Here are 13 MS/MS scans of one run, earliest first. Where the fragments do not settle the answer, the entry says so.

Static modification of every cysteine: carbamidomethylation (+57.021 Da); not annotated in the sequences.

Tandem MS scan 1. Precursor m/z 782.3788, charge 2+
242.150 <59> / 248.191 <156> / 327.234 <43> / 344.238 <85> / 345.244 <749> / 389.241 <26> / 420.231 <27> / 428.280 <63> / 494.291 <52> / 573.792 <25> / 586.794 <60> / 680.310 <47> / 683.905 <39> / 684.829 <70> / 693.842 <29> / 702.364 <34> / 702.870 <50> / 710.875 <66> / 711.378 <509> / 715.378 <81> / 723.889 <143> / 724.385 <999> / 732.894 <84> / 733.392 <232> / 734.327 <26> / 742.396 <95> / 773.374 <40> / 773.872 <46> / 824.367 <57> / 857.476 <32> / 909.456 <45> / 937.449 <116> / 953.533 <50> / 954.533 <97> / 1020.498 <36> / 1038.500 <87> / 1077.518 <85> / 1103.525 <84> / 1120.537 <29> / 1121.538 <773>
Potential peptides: {"R(+6)QEMESGITT(ph)PPK(+4)": "firm, 99%"}
Modified residues: a heavy SILAC label on R1, phosphorylation on T10 and a SILAC label on K13; Molecular formula: C55[13C]6H101[2H]4N18O25PS; Error: +1.4 ppm; Bond coverage: 7 of 12
Explained peaks:
248.191 y2+
345.244 y3+
420.231 b3+
680.310 b5+
824.367 b7+
937.449 b8+
1038.500 b9+
327.234 y3-H2O+
428.280 y4-H3PO4+
1020.498 b9-H2O+
1121.538 b10-H3PO4+
909.456 a8+
733.392 prec-H3PO4++
773.374 prec-H2O++
773.872 prec-NH3++

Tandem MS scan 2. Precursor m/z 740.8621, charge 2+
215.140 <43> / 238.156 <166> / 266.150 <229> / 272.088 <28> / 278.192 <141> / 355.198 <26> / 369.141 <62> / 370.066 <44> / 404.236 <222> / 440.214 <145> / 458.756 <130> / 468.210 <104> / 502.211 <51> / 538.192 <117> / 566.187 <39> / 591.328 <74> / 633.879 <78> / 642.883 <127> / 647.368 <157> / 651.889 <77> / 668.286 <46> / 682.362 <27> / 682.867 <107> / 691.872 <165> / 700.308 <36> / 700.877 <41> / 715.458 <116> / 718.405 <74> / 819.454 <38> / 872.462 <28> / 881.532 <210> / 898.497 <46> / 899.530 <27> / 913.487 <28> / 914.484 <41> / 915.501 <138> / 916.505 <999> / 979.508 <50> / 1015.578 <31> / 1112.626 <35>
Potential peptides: {"AR(+6)ST(ph)PS(ph)PVLQPR(+6)": "tentative, 55%", "AR(+6)S(ph)TPS(ph)PVLQPR(+6)": "speculative, 10%"}
Explained peaks, taking the likeliest candidate:
278.192 y2+
715.458 y6+
979.508 y8+
502.211 b4+
881.532 y8-H3PO4+
404.236 b4-H3PO4+
668.286 b6-H3PO4+
691.872 prec-H3PO4++

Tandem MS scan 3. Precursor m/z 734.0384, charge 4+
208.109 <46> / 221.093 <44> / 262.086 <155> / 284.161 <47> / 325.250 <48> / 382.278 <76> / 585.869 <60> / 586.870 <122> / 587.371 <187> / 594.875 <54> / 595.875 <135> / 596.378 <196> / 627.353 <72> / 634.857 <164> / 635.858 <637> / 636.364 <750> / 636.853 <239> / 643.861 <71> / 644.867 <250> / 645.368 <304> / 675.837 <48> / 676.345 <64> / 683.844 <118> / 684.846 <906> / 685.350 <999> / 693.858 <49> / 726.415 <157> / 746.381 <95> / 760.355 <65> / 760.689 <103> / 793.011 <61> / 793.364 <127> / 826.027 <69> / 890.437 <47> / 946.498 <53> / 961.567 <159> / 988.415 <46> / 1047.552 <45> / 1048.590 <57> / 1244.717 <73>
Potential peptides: unassigned

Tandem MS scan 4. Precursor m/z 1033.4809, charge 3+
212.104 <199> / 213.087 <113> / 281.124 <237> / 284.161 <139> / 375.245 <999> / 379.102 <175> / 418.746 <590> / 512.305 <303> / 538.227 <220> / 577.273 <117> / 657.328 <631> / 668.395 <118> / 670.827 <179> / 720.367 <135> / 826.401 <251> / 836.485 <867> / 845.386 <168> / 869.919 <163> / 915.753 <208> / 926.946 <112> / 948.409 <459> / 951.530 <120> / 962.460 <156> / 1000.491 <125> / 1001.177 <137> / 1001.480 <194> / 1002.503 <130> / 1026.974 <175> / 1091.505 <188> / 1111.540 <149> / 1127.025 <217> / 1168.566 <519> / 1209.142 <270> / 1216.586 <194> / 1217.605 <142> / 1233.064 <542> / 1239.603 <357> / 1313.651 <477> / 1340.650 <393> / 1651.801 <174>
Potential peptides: {"S(ph)TLESEK(+4)PGSPEAAETSPPSNIIDHCEK(+4)": "speculative, 20%", "STLESEK(+4)PGS(ph)PEAAETSPPSNIIDHCEK(+4)": "speculative, 15%", "STLESEK(+4)PGSPEAAETS(ph)PPSNIIDHCEK(+4)": "speculative, 10%", "STLES(ph)EK(+4)PGSPEAAETSPPSNIIDHCEK(+4)": "speculative, 5%"}
Explained peaks, taking the likeliest candidate:
577.273 y4+
1216.586 y10+
1313.651 y11+
657.328 y11++
1111.540 y21-H2O++
284.161 b3-H3PO4+
1002.503 b10-H3PO4+

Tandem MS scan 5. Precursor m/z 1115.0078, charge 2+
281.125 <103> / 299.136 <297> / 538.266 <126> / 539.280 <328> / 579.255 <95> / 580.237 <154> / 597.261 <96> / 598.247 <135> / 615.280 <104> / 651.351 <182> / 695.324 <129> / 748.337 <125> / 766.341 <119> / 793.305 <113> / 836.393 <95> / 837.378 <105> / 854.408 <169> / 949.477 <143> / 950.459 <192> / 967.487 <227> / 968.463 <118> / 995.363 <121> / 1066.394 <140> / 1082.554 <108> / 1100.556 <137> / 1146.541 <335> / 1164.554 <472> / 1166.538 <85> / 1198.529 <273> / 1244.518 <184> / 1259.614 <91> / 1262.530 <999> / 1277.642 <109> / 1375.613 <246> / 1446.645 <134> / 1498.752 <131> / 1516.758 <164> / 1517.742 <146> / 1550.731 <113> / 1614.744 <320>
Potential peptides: {"AASSPSNPAALPVASDSS(ph)PM(ox)GSK(+4)": "fair, 75%", "AASSPSNPAALPVASDS(ph)SPM(ox)GSK(+4)": "speculative, 15%"}
Explained peaks, taking the likeliest candidate:
539.280 y5+
793.305 y7+
995.363 y9+
1066.394 y10+
1262.530 y12+
1375.613 y13+
1446.645 y14+
1614.744 y16+
615.280 b7+
854.408 b10+
967.487 b11+
695.324 y7-H3PO4+
1164.554 y12-H3PO4+
1198.529 y12-CH4SO+
1244.518 y12-H2O+
1277.642 y13-H3PO4+
1516.758 y16-H3PO4+
299.136 b4-H2O+
597.261 b7-H2O+
598.247 b7-NH3+
766.341 b9-NH3+
836.393 b10-H2O+
837.378 b10-NH3+
949.477 b11-H2O+
950.459 b11-NH3+
538.266 int PSNPAA

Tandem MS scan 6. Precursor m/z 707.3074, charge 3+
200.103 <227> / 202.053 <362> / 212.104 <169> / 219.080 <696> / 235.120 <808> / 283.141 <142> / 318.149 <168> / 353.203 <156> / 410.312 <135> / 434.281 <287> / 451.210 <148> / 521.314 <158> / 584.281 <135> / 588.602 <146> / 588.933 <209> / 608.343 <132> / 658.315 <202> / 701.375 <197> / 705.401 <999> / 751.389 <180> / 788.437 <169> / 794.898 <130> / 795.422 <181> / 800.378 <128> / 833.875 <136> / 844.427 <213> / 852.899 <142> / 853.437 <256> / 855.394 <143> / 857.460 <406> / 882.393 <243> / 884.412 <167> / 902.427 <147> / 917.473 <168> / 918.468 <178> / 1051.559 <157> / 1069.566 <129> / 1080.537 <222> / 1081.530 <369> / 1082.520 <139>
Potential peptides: {"AM(ox)VSPFHS(ph)PPST(ph)PSSPGVR(+6)": "tentative, 40%", "AM(ox)VS(ph)PFHSPPST(ph)PSSPGVR(+6)": "speculative, 35%", "AM(ox)VSPFHS(ph)PPS(ph)TPSSPGVR(+6)": "speculative, 5%", "AM(ox)VS(ph)PFHSPPS(ph)TPSSPGVR(+6)": "speculative, 5%"}
Explained peaks, taking the likeliest candidate:
434.281 y4+
521.314 y5+
608.343 y6+
705.401 y7+
353.203 y7++
584.281 y11++
219.080 b2+
318.149 b3+
788.437 y8-H3PO4+
1069.566 y11-H3PO4+
852.899 y16-H3PO4++
902.427 y17-H3PO4++

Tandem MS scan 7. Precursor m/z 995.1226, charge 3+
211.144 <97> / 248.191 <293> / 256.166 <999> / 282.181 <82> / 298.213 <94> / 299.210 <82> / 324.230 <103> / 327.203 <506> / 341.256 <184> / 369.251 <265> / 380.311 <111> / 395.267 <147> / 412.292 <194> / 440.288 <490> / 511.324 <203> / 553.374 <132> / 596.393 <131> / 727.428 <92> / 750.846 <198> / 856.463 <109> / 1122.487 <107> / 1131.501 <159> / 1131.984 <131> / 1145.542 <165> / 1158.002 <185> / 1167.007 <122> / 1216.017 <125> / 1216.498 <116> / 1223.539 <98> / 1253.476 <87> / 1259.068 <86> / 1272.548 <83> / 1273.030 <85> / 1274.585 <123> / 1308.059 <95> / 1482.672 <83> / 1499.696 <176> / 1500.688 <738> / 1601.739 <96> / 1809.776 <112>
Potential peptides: {"LAALALAS(ph)SENSSSTPEECEEMSEK(+4)PK(+4)": "speculative, 25%", "LAALALASSENS(ph)SSTPEECEEMSEK(+4)PK(+4)": "speculative, 20%", "LAALALASS(ph)ENSSSTPEECEEMSEK(+4)PK(+4)": "speculative, 20%", "LAALALASSENSS(ph)STPEECEEMSEK(+4)PK(+4)": "speculative, 15%"}
Explained peaks, taking the likeliest candidate:
248.191 y2+
380.311 y3+
596.393 y5+
727.428 y6+
856.463 y7+
1145.542 y9+
1274.585 y10+
1500.688 y12+
750.846 y12++
1601.739 y13+
1272.548 y22++
1308.059 y23++
256.166 b3+
369.251 b4+
440.288 b5+
553.374 b6+
1482.672 y12-H2O+
1131.501 y20-H3PO4++
1167.007 y21-H3PO4++
1223.539 y22-H3PO4++
1259.068 y23-H3PO4++
341.256 a4+
412.292 a5+
298.213 int LAL
327.203 int AALA

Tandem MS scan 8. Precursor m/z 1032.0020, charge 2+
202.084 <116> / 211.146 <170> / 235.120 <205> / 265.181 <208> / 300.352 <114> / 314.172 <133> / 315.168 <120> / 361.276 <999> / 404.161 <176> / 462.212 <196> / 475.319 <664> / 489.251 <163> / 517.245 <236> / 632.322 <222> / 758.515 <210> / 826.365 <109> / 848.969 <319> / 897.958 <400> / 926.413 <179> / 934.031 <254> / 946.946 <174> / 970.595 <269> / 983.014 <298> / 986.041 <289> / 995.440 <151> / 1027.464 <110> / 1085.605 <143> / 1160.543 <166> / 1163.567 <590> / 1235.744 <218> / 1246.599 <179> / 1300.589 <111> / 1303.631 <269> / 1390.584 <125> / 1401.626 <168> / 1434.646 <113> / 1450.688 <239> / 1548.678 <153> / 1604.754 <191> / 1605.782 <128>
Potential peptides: {"GIPHS(ph)ASPVS(ph)PDGVQIPLK(+4)": "tentative, 45%", "GIPHSAS(ph)PVS(ph)PDGVQIPLK(+4)": "tentative, 40%"}
Explained peaks, taking the likeliest candidate:
361.276 y3+
758.515 y7+
970.595 y9+
946.946 y17++
926.413 b9+
1235.744 y12-H3PO4+
897.958 y17-H3PO4++
632.322 b7-H3PO4+
995.440 b10-H3PO4+
1604.754 b16-H3PO4+
983.014 prec-H3PO4++

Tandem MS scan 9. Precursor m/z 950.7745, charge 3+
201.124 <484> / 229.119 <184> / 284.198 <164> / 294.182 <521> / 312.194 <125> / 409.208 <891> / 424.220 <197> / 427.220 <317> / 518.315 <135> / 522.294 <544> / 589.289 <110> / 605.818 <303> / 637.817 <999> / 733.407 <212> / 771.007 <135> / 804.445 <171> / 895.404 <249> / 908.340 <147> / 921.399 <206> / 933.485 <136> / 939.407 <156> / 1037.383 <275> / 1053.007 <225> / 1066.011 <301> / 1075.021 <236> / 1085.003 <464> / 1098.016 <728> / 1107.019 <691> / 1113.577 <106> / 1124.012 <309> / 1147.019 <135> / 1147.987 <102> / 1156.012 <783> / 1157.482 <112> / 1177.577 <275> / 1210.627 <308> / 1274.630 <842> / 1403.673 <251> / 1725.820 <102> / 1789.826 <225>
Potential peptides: {"DLPTIPGVTS(ph)PSSDEPPM(ox)EASQSHLR(+6)": "fair, 80%", "DLPTIPGVT(ph)SPSSDEPPM(ox)EASQSHLR(+6)": "speculative, 10%"}
Explained peaks, taking the likeliest candidate:
518.315 y4+
733.407 y6+
804.445 y7+
933.485 y8+
1177.577 y10+
589.289 y10++
1274.630 y11+
637.817 y11++
1403.673 y12+
1789.826 y16+
895.404 y16++
1156.012 y21++
229.119 b2+
427.220 b4+
1113.577 y10-CH4SO+
1210.627 y11-CH4SO+
605.818 y11-CH4SO++
1725.820 y16-CH4SO+
1107.019 y21-H3PO4++
1124.012 y21-CH4SO++
409.208 b4-H2O+
522.294 b5-H2O+
201.124 a2+
294.182 int LPT-H2O
312.194 int LPT

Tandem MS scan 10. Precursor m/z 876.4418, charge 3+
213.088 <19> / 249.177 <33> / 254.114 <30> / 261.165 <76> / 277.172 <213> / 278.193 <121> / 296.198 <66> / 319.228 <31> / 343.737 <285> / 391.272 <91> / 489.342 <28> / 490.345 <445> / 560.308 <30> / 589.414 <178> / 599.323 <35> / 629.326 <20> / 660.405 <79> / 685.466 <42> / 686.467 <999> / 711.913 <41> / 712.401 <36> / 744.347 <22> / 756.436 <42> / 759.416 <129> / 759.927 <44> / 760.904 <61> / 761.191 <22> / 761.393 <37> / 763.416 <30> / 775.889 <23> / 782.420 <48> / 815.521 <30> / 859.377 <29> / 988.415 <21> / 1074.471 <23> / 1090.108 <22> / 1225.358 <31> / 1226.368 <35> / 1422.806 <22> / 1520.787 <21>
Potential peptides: {"S(ph)PSPPLPTHIPPEPPR(+6)T(ph)PPFPAK(+4)": "fair, 70%", "SPS(ph)PPLPTHIPPEPPR(+6)T(ph)PPFPAK(+4)": "speculative, 15%"}
Explained peaks, taking the likeliest candidate:
319.228 y3+
660.405 y6+
599.323 y10++
1520.787 y13+
760.904 y13++
1090.108 y19++
1422.806 y13-H3PO4+
711.913 y13-H3PO4++
254.114 b3-H3PO4+
759.416 b8-H3PO4+

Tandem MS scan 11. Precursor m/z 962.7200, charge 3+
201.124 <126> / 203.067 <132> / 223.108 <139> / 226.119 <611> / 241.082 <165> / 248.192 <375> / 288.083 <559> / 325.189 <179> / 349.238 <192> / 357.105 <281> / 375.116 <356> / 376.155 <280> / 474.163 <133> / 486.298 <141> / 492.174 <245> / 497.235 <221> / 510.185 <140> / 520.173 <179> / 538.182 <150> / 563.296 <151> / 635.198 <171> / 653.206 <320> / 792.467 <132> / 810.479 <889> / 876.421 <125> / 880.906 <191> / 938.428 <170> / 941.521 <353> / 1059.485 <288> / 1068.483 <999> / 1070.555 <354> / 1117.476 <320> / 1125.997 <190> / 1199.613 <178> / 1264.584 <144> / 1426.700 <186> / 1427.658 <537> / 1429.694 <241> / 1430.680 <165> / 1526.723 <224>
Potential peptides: {"DGDSYDPYDFS(ph)DTEEEMPQVHTPK(+4)": "good, 90%", "DGDSYDPYDFSDT(ph)EEEMPQVHTPK(+4)": "speculative, 5%"}
Modified residues: phosphorylation on S11 and a SILAC label on K24; Molecular formula: C120H165[2H]4N28O51PS; Error: +6.3 ppm; Bond coverage: 12 of 23
Explained peaks, taking the likeliest candidate:
248.192 y2+
349.238 y3+
486.298 y4+
810.479 y7+
941.521 y8+
1070.555 y9+
1199.613 y10+
1429.694 y12+
1117.476 y18++
288.083 b3+
375.116 b4+
538.182 b5+
653.206 b6+
792.467 y7-H2O+
1526.723 y13-H2O+
880.906 y15-H3PO4++
938.428 y16-H3PO4++
1068.483 y18-H3PO4++
1125.997 y19-H3PO4++
357.105 b4-H2O+
520.173 b5-H2O+
635.198 b6-H2O+
510.185 a5+
203.067 int DS
226.119 int PQ
325.189 int PQV
563.296 int PQVHT

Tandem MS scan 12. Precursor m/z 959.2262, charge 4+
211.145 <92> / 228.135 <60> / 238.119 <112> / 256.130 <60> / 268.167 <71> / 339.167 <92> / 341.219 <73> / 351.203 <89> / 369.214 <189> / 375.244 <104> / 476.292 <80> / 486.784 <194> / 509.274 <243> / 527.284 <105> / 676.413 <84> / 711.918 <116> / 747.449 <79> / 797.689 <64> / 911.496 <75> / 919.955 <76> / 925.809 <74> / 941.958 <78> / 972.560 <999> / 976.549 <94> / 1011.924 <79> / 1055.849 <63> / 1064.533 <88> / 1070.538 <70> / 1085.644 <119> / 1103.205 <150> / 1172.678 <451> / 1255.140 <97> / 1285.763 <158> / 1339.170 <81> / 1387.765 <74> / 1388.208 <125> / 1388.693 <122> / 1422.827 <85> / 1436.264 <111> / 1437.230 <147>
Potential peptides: {"GTPLGTPATS(ph)PPPAPLCHSDDYVHISLPQATVTPPR(+6)": "fair, 75%", "GTPLGTPAT(ph)SPPPAPLCHSDDYVHISLPQATVTPPR(+6)": "speculative, 10%"}
Explained peaks, taking the likeliest candidate:
375.244 y3+
476.292 y4+
676.413 y6+
747.449 y7+
972.560 y9+
486.784 y9++
1085.644 y10+
1172.678 y11+
1285.763 y12+
1422.827 y13+
711.918 y13++
1255.140 y22++
1339.170 y24++
1103.205 y30+++
256.130 b3+
369.214 b4+
527.284 b6+
238.119 b3-H2O+
351.203 b4-H2O+
509.274 b6-H2O+
228.135 a3+
341.219 a4+
211.145 int PL
268.167 int PLG

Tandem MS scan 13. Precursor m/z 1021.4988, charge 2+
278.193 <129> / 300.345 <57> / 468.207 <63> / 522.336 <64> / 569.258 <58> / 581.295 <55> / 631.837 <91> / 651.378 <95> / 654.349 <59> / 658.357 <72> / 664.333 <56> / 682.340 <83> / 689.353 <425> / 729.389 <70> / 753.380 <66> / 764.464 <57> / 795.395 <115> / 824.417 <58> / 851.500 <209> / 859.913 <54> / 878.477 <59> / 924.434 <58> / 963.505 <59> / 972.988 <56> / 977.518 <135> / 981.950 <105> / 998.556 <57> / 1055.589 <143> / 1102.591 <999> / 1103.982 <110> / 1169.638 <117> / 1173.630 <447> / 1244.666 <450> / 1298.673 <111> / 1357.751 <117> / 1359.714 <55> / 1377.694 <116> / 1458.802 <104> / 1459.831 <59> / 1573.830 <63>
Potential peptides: {"TSS(ph)LDTLAAPYLAGHWPR(+6)": "tentative, 50%", "T(ph)SSLDTLAAPYLAGHWPR(+6)": "speculative, 30%", "TS(ph)SLDTLAAPYLAGHWPR(+6)": "speculative, 20%"}
Explained peaks, taking the likeliest candidate:
278.193 y2+
658.357 y5+
729.389 y6+
1102.591 y9+
1173.630 y10+
1244.666 y11+
1357.751 y12+
1458.802 y13+
1573.830 y14+
878.477 y16-H3PO4++

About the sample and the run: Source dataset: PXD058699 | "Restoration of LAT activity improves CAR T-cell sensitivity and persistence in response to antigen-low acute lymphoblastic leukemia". Species: Homo sapiens. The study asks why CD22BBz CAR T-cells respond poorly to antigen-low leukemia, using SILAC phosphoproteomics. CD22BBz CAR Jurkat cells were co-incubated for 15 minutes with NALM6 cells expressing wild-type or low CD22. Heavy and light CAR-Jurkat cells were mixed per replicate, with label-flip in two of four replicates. Recorded for this sample: strain: Jurkat (CD22BBz CAR clone) co-incubated with NALM6; material: cells; time: 15 min co-incubation; extract: phosphopeptides (TiO2 and Fe-NTA enrichment); fraction: high pH fraction 11. Enzyme: trypsin. Fragment spectra were generated by HCD and measured on Q Exactive HF-X.